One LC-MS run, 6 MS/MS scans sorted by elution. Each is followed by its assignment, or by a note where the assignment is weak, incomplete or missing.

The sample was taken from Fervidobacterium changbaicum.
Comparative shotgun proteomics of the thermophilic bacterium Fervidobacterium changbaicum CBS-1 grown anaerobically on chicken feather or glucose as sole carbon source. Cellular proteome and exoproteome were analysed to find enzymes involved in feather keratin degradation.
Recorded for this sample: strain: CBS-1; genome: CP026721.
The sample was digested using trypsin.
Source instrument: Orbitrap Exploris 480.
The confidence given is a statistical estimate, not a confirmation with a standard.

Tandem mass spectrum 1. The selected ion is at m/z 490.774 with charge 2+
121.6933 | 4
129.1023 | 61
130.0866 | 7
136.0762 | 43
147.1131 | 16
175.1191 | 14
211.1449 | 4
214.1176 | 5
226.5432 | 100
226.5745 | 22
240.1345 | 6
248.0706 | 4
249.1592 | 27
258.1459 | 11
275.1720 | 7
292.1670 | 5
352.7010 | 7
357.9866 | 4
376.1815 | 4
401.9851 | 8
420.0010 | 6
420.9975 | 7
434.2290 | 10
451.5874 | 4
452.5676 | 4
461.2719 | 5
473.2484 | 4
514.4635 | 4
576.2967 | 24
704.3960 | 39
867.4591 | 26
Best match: IYKDSVQK (0.99)
Protein: Major Facilitator Superfamily protein (CBS1_07285, A0ABX5QSR6) | Residues the ladder does not order: S5-V6
Annotated peaks: y1-18 = 129.1023, y1-17 = 130.0866, immonium Y = 136.0762, y1 = 147.1131, a2 = 249.1592, y2-17 = 258.1459, y2 = 275.1720, int YK = 292.1670, y6^2 = 352.7010, y7^2 = 434.2290, y4 = 461.2719, y5 = 576.2967, y6 = 704.3960, y7 = 867.4591

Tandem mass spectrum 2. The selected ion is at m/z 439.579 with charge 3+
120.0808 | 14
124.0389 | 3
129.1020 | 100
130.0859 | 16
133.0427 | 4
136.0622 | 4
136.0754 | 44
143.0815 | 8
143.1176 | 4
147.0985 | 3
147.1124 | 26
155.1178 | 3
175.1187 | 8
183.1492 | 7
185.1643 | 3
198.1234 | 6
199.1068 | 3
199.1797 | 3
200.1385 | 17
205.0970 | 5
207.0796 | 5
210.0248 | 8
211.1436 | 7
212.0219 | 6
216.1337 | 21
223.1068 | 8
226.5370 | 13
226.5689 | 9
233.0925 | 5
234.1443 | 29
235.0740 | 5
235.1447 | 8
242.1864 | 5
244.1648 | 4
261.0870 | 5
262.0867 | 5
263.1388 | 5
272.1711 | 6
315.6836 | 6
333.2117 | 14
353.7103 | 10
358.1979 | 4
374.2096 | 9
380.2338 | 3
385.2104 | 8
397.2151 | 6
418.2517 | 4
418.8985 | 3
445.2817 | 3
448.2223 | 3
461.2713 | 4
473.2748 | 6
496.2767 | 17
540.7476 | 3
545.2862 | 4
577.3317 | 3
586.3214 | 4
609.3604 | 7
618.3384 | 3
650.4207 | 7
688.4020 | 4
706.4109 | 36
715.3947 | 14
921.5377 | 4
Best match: GGM[+15.9949]VIKPTLEQK (0.30); else other (0.70)
Annotated peaks: y1-18 = 129.1020, y1-17 = 130.0859, y1 = 147.1124, b3 = 262.0867, y6^2 = 358.1979, y5 = 618.3384, y6 = 715.3947

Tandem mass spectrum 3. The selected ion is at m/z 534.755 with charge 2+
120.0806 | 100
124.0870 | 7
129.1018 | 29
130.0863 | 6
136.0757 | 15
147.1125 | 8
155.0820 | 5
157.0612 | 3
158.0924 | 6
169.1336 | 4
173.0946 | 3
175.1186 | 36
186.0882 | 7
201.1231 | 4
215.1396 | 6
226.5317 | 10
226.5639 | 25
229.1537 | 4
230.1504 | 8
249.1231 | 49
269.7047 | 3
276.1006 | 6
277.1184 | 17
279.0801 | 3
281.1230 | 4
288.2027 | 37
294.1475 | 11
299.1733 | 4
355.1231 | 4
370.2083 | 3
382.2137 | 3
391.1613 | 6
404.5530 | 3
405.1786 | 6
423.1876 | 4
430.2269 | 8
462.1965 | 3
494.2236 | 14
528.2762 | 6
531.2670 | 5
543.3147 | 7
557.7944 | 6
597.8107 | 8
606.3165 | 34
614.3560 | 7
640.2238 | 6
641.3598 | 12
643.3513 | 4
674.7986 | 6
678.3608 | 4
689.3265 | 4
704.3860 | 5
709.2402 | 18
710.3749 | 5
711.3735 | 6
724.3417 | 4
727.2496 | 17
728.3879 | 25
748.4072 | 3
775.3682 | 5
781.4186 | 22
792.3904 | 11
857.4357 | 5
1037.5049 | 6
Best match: FENALAEM[+15.9949]K (0.99)
Protein: Pyruvate, phosphate dikinase (CBS1_01605, A0ABX5QQD2) | Residues the ladder does not order: F1-E2
Annotated peaks: immonium F = 120.0806, y1-18 = 129.1018, y1-17 = 130.0863, y1 = 147.1125, y2-64 = 230.1504, a2 = 249.1231, b2 = 277.1184, y2 = 294.1475, int NAL = 299.1733, int NALA = 370.2083, b3 = 391.1613, y3-18 = 405.1786, y3 = 423.1876, y4-64 = 430.2269, b4 = 462.1965, y4 = 494.2236, y5-64 = 543.3147, y7-64 = 728.3879, b7 = 775.3682, y7 = 792.3904, y8-64 = 857.4357

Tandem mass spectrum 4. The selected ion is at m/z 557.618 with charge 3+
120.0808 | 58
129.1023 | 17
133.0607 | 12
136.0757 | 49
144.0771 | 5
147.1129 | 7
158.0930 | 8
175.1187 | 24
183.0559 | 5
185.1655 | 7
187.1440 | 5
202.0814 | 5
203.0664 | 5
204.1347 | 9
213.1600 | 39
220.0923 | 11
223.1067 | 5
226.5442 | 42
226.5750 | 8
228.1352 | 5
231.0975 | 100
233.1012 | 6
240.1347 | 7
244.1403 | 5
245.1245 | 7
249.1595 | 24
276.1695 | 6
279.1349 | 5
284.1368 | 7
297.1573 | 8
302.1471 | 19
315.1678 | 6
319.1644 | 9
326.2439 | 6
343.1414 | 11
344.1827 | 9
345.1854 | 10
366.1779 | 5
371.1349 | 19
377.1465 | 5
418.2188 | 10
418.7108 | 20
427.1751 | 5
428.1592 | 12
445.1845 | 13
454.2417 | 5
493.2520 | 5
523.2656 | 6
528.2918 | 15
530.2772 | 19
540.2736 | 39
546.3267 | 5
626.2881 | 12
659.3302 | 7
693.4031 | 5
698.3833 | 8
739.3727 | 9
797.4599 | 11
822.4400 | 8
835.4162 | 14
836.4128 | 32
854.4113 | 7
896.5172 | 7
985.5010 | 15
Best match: NGTLNSVYEFKVN[+0.9840]GK (0.85); else other (0.15)
Protein: Glycoside hydrolase family 65 protein (CBS1_05475, A0AAE5XAZ7) | Residues the ladder does not order: N1-V7, K11-V12
Annotated peaks: immonium F = 120.0808, y1-18 = 129.1023, immonium Y = 136.0757, a2 = 144.0771, y1 = 147.1129, y2 = 204.1347, a3 = 245.1245, int LNS-18 = 297.1573, int LNS = 315.1678, y3 = 319.1644, y8^2 = 493.2520, y5 = 546.3267, y6 = 693.4031, y7 = 822.4400, y8 = 985.5010

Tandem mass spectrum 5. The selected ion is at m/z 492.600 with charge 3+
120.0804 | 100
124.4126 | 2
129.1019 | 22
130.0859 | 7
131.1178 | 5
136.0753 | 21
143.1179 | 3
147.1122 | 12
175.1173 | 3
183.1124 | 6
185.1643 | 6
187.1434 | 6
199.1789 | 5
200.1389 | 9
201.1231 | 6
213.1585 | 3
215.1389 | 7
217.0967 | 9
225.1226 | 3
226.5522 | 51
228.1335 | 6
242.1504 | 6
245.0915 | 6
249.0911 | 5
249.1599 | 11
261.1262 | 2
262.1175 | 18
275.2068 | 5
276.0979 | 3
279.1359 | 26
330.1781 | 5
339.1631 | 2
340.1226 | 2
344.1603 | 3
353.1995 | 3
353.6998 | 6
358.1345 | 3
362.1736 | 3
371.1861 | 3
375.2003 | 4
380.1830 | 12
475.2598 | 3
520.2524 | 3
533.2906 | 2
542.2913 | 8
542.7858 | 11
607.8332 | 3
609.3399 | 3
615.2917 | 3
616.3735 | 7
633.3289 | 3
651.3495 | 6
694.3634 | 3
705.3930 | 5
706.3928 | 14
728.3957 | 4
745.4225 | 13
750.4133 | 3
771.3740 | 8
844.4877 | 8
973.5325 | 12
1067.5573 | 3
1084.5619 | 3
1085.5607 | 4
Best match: FNLQEVQ[+0.9840]NNLKK (0.90)
Protein: ABC transporter substrate-binding protein (CBS1_09695, A0ABX5QTY2) | Residues the ladder does not order: F1-N2, N8-L10
Annotated peaks: immonium F = 120.0804, y1-18 = 129.1019, y1-17 = 130.0859, y1 = 147.1122, int NL-28 = 200.1389, int NL = 228.1335, int LQ = 242.1504, b2-17 = 245.0915, b2 = 262.1175, y2 = 275.2068, int Q[+0.9840]NN = 358.1345, b3 = 375.2003, y9-18^2 = 542.2913, y9-17^2 = 542.7858, y10^2 = 607.8332, y5 = 616.3735, y6-17 = 728.3957, y6 = 745.4225, y7 = 844.4877, y8 = 973.5325, y9-17 = 1084.5619

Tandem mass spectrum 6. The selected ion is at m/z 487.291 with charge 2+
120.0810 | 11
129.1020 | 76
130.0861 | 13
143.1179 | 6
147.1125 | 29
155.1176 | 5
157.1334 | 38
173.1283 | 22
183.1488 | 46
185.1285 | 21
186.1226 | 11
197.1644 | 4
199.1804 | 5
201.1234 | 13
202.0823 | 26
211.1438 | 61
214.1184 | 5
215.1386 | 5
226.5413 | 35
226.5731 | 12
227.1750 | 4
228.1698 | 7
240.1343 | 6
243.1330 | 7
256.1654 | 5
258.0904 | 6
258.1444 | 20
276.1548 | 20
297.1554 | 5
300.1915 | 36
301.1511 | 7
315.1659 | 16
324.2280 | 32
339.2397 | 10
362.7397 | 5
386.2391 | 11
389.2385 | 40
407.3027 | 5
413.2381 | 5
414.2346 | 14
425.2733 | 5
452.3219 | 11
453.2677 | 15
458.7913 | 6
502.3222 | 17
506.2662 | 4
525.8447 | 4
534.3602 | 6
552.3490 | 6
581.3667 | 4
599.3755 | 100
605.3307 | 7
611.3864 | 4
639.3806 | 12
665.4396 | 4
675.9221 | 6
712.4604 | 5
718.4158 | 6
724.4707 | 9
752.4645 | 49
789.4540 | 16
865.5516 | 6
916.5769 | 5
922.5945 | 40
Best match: ALAIVEMVK (0.85); else other (0.15)
Protein: Dipeptide epimerase (CBS1_07575, A0ABX5QT33) | Residues the ladder does not order: A1-L2, E6-V8
Annotated peaks: y1-18 = 129.1020, y1-17 = 130.0861, y1 = 147.1125, a2 = 157.1334, b2 = 185.1285, a3 = 228.1698, b3 = 256.1654, y4 = 506.2662, y5 = 605.3307, y6 = 718.4158, y7 = 789.4540